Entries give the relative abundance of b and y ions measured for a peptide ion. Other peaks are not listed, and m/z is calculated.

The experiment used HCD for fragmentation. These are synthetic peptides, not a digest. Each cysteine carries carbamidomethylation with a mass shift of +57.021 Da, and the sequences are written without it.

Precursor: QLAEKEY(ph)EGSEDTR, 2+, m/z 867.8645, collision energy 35
peak_mz 175.1190, intensity 600, annotation y(1);
peak_mz 242.1499, intensity 300, annotation b(2);
peak_mz 276.1666, intensity 10000, annotation y(2);
peak_mz 313.1870, intensity 500, annotation b(3);
peak_mz 391.1936, intensity 500, annotation y(3);
peak_mz 647.2534, intensity 1500, annotation y(10)^2;
peak_mz 664.2897, intensity 1500, annotation y(6);
peak_mz 793.3323, intensity 1100, annotation y(7);
peak_mz 1036.3619, intensity 1400, annotation y(8);
peak_mz 1165.4045, intensity 1500, annotation y(9);
peak_mz 1293.4995, intensity 1200, annotation y(10)

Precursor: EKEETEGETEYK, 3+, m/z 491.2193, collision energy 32
peak_mz 147.1128, intensity 2600, annotation y(1);
peak_mz 258.1448, intensity 600, annotation b(2);
peak_mz 270.6368, intensity 600, annotation y(4)^2;
peak_mz 310.1761, intensity 8799, annotation y(2);
peak_mz 387.1874, intensity 700, annotation b(3);
peak_mz 439.2187, intensity 1600, annotation y(3);
peak_mz 516.2300, intensity 600, annotation b(4);
peak_mz 540.2664, intensity 7402, annotation y(4);
peak_mz 617.2777, intensity 700, annotation b(5);
peak_mz 669.3090, intensity 1801, annotation y(5);
peak_mz 671.8041, intensity 200, annotation y(11)^2;
peak_mz 726.3304, intensity 10000, annotation y(6);
peak_mz 746.3203, intensity 200, annotation b(6);
peak_mz 803.3417, intensity 200, annotation b(7);
peak_mz 855.3730, intensity 1400, annotation y(7);
peak_mz 956.4207, intensity 200, annotation y(8)

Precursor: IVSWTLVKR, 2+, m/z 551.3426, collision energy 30
peak_mz 175.1190, intensity 2413, annotation y(1);
peak_mz 213.1598, intensity 2932, annotation b(2);
peak_mz 300.1918, intensity 345, annotation b(3);
peak_mz 303.2139, intensity 172, annotation y(2);
peak_mz 401.7503, intensity 517, annotation y(6)^2;
peak_mz 445.2664, intensity 3621, annotation y(7)^2;
peak_mz 494.8005, intensity 1379, annotation y(8)^2;
peak_mz 515.3664, intensity 690, annotation y(4);
peak_mz 616.4141, intensity 2413, annotation y(5);
peak_mz 802.4934, intensity 1897, annotation y(6);
peak_mz 889.5254, intensity 10000, annotation y(7);
peak_mz 988.5938, intensity 345, annotation y(8)

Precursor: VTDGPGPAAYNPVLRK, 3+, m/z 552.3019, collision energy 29
peak_mz 147.1128, intensity 200, annotation y(1);
peak_mz 201.1234, intensity 2700, annotation b(2);
peak_mz 303.2139, intensity 400, annotation y(2);
peak_mz 306.7132, intensity 700, annotation y(5)^2;
peak_mz 316.1503, intensity 200, annotation b(3);
peak_mz 363.7347, intensity 200, annotation y(6)^2;
peak_mz 373.1718, intensity 300, annotation b(4);
peak_mz 416.2980, intensity 500, annotation y(3);
peak_mz 445.2664, intensity 200, annotation y(7)^2;
peak_mz 480.7849, intensity 200, annotation y(8)^2;
peak_mz 515.3664, intensity 300, annotation y(4);
peak_mz 527.2460, intensity 200, annotation b(6);
peak_mz 564.8298, intensity 3101, annotation y(10)^2;
peak_mz 593.3406, intensity 1500, annotation y(11)^2;
peak_mz 612.4191, intensity 3201, annotation y(5);
peak_mz 641.8669, intensity 6602, annotation y(12)^2;
peak_mz 670.3777, intensity 8999, annotation y(13)^2;
peak_mz 695.3359, intensity 200, annotation b(8);
peak_mz 726.4621, intensity 1500, annotation y(6);
peak_mz 727.8912, intensity 10000, annotation y(14)^2;
peak_mz 766.3730, intensity 500, annotation b(9);
peak_mz 778.4150, intensity 5801, annotation y(15)^2;
peak_mz 889.5254, intensity 1700, annotation y(7);
peak_mz 929.4363, intensity 100, annotation b(10);
peak_mz 960.5625, intensity 1100, annotation y(8);
peak_mz 1031.5996, intensity 300, annotation y(9);
peak_mz 1128.6523, intensity 1000, annotation y(10);
peak_mz 1185.6738, intensity 500, annotation y(11)

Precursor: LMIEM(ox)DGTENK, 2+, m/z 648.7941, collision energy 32
peak_mz 147.1128, intensity 900, annotation y(1);
peak_mz 245.1318, intensity 10000, annotation b(2);
peak_mz 261.1557, intensity 1801, annotation y(2);
peak_mz 358.2159, intensity 700, annotation b(3);
peak_mz 390.1983, intensity 700, annotation y(3);
peak_mz 405.6685, intensity 200, annotation y(7)^2;
peak_mz 470.1898, intensity 300, annotation y(8)^2;
peak_mz 487.2585, intensity 200, annotation b(4);
peak_mz 491.2460, intensity 600, annotation y(4);
peak_mz 526.7319, intensity 1000, annotation y(9)^2;
peak_mz 548.2675, intensity 3301, annotation y(5);
peak_mz 592.2521, intensity 600, annotation y(10)^2;
peak_mz 663.2944, intensity 2600, annotation y(6);
peak_mz 810.3298, intensity 4600, annotation y(7);
peak_mz 939.3724, intensity 7598, annotation y(8);
peak_mz 1052.4564, intensity 8101, annotation y(9);
peak_mz 1183.4969, intensity 1400, annotation y(10)

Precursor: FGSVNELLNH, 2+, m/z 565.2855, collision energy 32
peak_mz 156.0768, intensity 9502, annotation y(1);
peak_mz 205.0972, intensity 8198, annotation b(2);
peak_mz 270.1197, intensity 8901, annotation y(2);
peak_mz 292.1292, intensity 5801, annotation b(3);
peak_mz 383.2037, intensity 5898, annotation y(3);
peak_mz 496.2878, intensity 5498, annotation y(4);
peak_mz 625.3304, intensity 3301, annotation y(5);
peak_mz 739.3734, intensity 10000, annotation y(6);
peak_mz 838.4418, intensity 2400, annotation y(7);
peak_mz 925.4738, intensity 2900, annotation y(8);
peak_mz 982.4952, intensity 4800, annotation y(9)

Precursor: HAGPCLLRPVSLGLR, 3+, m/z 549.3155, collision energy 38
peak_mz 175.1190, intensity 2700, annotation y(1);
peak_mz 209.1033, intensity 5200, annotation b(2);
peak_mz 266.1248, intensity 300, annotation b(3);
peak_mz 345.2245, intensity 300, annotation y(3);
peak_mz 371.2345, intensity 200, annotation y(7)^2;
peak_mz 449.2851, intensity 200, annotation y(8)^2;
peak_mz 453.2423, intensity 300, annotation b(8)^2;
peak_mz 458.3085, intensity 200, annotation y(4);
peak_mz 505.8271, intensity 200, annotation y(9)^2;
peak_mz 523.2082, intensity 200, annotation b(5);
peak_mz 545.3406, intensity 500, annotation y(5);
peak_mz 562.3691, intensity 300, annotation y(10)^2;
peak_mz 594.8190, intensity 200, annotation b(11)^2;
peak_mz 636.2922, intensity 400, annotation b(6);
peak_mz 642.3845, intensity 200, annotation y(11)^2;
peak_mz 644.4090, intensity 100, annotation y(6);
peak_mz 679.8717, intensity 400, annotation b(13)^2;
peak_mz 690.9108, intensity 1700, annotation y(12)^2;
peak_mz 719.4216, intensity 9600, annotation y(13)^2;
peak_mz 741.4617, intensity 3601, annotation y(7);
peak_mz 754.9401, intensity 10000, annotation y(14)^2